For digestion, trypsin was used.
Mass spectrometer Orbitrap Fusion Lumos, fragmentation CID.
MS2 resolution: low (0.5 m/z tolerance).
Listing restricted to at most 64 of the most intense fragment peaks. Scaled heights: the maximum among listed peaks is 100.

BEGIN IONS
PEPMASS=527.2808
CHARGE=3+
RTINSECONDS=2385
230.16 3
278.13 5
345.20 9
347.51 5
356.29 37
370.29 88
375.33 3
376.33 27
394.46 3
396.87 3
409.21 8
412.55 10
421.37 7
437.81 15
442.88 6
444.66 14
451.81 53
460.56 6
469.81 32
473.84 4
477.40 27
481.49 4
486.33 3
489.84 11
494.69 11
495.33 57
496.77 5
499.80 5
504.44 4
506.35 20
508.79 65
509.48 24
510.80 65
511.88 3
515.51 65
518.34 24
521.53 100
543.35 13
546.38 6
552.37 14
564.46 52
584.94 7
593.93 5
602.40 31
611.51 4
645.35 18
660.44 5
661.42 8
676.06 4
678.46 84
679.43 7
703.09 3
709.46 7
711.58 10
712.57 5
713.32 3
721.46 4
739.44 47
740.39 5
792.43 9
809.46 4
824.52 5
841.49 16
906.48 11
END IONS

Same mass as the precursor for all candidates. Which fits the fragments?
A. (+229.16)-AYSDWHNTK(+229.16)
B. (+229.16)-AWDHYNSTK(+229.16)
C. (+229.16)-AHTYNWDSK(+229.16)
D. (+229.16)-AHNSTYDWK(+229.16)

The answer is B.

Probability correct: 99%
Fragment matches:
- 370.29: b4 2+
- 376.33: y1
- 451.81: b5 2+
- 477.40: y2
- 489.84: y6 2+
- 508.79: b6 2+
- 521.53: parent-H2O 3+
- 543.35: b7-H2O 2+
- 546.38: y3-H2O
- 552.37: b7 2+
- 564.46: y3
- 602.40: b3
- 660.44: y4-H2O
- 661.42: y4-NH3
- 678.46: y4
- 679.43: y4 isotope
- 721.46: b4-H2O
- 739.44: b4
- 740.39: b4 isotope
- 824.52: y5-NH3
- 841.49: y5